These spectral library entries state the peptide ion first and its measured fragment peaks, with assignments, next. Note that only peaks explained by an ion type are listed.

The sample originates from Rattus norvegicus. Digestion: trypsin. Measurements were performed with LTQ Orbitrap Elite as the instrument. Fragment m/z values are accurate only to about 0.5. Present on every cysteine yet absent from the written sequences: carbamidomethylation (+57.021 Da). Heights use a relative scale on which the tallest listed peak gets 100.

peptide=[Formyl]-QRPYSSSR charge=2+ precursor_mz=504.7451
mz: 175.09, int: 7 y1
mz: 285.26, int: 5 a2
mz: 296.22, int: 5 b2-NH3
mz: 313.18, int: 22 b2
mz: 436.32, int: 19 y4
mz: 573.33, int: 8 b4
mz: 599.32, int: 12 y5
mz: 660.42, int: 10 b5
mz: 696.36, int: 100 y6
mz: 697.40, int: 7 y6 iso1
mz: 747.46, int: 6 b6
mz: 834.48, int: 13 b7 or y7-H2O
mz: 852.49, int: 10 y7
Est. probability: 85%

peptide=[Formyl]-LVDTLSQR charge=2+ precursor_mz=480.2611
mz: 175.07, int: 6 y1
mz: 213.23, int: 5 a2
mz: 223.10, int: 4 b2-H2O
mz: 303.18, int: 15 y2
mz: 351.24, int: 20 y6-H2O²⁺
mz: 356.21, int: 21 b3
mz: 373.28, int: 5 y3-NH3
mz: 390.25, int: 100 y3
mz: 391.40, int: 4 y3 iso1
mz: 400.77, int: 14 y7-H2O²⁺
mz: 409.71, int: 9 y7²⁺
mz: 439.30, int: 15 b4-H2O
mz: 485.38, int: 4 y4-H2O
mz: 503.36, int: 45 y4
mz: 552.31, int: 66 b5-H2O
mz: 553.49, int: 5 b5-H2O iso1
mz: 570.27, int: 32 b5
mz: 586.45, int: 4 y5-H2O
mz: 604.40, int: 30 y5
mz: 657.44, int: 12 b6
mz: 719.45, int: 55 y6
Est. probability: 90%